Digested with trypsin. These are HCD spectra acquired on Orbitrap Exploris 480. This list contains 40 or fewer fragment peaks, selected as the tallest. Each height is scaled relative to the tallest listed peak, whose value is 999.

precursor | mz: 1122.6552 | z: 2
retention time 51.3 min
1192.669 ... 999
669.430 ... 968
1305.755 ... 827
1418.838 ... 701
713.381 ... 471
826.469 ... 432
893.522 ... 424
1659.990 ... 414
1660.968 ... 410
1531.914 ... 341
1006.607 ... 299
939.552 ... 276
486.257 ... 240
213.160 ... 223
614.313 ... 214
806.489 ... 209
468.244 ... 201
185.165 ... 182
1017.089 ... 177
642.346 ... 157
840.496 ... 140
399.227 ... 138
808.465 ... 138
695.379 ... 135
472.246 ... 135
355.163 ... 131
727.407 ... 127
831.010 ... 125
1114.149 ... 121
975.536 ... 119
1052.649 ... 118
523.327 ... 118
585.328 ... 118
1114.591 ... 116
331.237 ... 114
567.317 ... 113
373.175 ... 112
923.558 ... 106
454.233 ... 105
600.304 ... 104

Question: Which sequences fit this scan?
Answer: VIADSVGALLLADISHPAGLIAK
Confidence: 99%
Lower-ranked matches: -

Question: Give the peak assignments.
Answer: {"a2": 185.165, "b2": 213.160, "y3": 331.237, "int(ADSV)": 373.175, "b4": 399.227, "b5-H2O": 468.244, "b5": 486.257, "int(PAGLIA)": 523.327, "b6-H2O": 567.317, "b6": 585.328, "b7": 642.346, "y7": 669.430, "b8-H2O": 695.379, "b8": 713.381, "y8": 806.489, "b9-H2O": 808.465, "b9": 826.469, "y9": 893.522, "b10": 939.552, "y10": 1006.607, "prec-NH3++": 1114.149, "y12": 1192.669, "y13": 1305.755, "y14": 1418.838, "y15": 1531.914, "y17": 1659.990}

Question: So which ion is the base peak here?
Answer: The peak at m/z 1192.669 is assigned to y12, which represents the last 12 residues (ADISHPAGLIAK), charge 1+.

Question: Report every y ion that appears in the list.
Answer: y3, y7, y8, y9, y10, y12, y13, y14, y15 and y17.

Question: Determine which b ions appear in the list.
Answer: b2, b4, b5, b6, b7, b8, b9 and b10.